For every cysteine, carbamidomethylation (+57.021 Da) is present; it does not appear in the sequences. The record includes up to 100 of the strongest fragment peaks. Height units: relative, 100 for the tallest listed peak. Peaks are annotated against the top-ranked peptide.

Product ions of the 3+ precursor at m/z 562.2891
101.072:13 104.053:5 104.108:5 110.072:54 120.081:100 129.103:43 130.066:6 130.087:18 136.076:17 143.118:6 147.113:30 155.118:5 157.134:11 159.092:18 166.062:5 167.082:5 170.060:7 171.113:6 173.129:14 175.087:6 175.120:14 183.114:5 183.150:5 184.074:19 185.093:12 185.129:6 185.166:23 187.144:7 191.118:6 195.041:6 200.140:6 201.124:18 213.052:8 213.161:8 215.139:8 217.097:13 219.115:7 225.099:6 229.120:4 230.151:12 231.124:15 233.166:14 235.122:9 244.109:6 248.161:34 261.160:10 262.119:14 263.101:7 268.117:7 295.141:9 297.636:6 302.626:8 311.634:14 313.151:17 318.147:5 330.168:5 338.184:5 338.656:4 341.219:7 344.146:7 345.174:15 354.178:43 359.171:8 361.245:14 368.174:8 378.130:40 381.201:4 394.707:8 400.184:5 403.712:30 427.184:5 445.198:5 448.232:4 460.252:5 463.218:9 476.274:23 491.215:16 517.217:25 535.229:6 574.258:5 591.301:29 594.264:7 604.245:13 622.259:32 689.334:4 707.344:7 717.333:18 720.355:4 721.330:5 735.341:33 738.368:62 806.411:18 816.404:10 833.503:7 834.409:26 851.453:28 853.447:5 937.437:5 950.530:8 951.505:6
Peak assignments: 147.113 y1 +K, 248.161 y2 +T, 361.245 y3 +L, 476.274 y4 +D, 591.301 y5 +D, 738.368 y6 +F, 851.453 y7 +I, 950.530 y8 +V, 213.052 b2 +DN[Ammonia-loss], 535.229 b5 +GKH, 268.117 b5++, 622.259 b6 +S, 311.634 b6++, 735.341 b7 +L, 368.174 b7++, 834.409 b8 +V, 129.103 y1-H2O, 130.087 y1-NH3, 230.151 y2-H2O, 720.355 y6-H2O, 721.330 y6-NH3, 195.041 b2-H2O, 517.217 b5-H2O, 604.245 b6-H2O, 302.626 b6-H2O++, 717.333 b7-H2O, 359.171 b7-H2O++, 816.404 b8-H2O, 594.264 a6, 707.344 a7, 173.129 internal-SL-CO, 183.114 internal-SL-H2O, 185.166 internal-LV-CO, 187.144 internal-LT-CO, 201.124 internal-SL, 213.161 internal-LV, 215.139 internal-LT, 225.099 internal-HS, 229.120 internal-DL, 233.166 internal-IF-CO, 261.160 internal-IF, 263.101 internal-FD, 330.168 internal-DLT, 338.184 internal-HSL, 344.146 internal-DDL, 378.130 internal-FDD, 491.215 internal-IFDD, 110.072 immonium H, 120.081 immonium F
Assignment: DN[Ammonia-loss]GKHSLVIFDDLTK - 70% or other - 30%
Observed mass: 1683.845 Da

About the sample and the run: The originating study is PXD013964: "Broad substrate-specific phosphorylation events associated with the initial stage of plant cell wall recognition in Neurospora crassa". The material is from Neurospora crassa. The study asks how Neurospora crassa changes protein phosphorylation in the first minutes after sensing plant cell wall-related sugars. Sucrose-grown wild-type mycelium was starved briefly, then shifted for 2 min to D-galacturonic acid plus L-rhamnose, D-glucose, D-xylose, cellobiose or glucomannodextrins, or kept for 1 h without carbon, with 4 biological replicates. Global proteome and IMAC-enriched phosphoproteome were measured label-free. Sample details: strain: FGSC 2489; genotype: wild type; medium: Vogel's salts, pre-grown on 2% sucrose; treatment: D-xylose; dose: 2 mM; time: 2 minute. Proteins were cut into peptides with trypsin. Run on Q Exactive.